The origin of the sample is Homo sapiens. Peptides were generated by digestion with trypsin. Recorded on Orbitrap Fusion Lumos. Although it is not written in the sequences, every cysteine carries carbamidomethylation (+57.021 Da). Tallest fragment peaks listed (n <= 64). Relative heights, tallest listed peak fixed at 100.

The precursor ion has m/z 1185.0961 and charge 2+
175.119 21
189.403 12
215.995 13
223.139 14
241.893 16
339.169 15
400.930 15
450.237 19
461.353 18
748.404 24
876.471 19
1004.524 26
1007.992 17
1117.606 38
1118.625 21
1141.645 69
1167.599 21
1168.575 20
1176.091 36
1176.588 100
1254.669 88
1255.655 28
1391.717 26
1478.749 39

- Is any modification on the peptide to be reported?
  No, there is none to report.

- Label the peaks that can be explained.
  y(1) (175.119) | y(3) (450.237) | y(6) (748.404) | y(7) (876.471) | y(8) (1004.524) | y(9) (1117.606) | y(10) (1254.669) | y(11) (1391.717) | y(12) (1478.749) | b(3)-NH3 (339.169) | prec-H2O^2 (1176.091) | prec-NH3^2 (1176.588)

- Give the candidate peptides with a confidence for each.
  * QNLFTTWSHHLQQANIQFR, 99%

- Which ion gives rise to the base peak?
  At m/z 1176.588 the ion is prec-NH3^2, which denotes the whole peptide after loss of ammonia.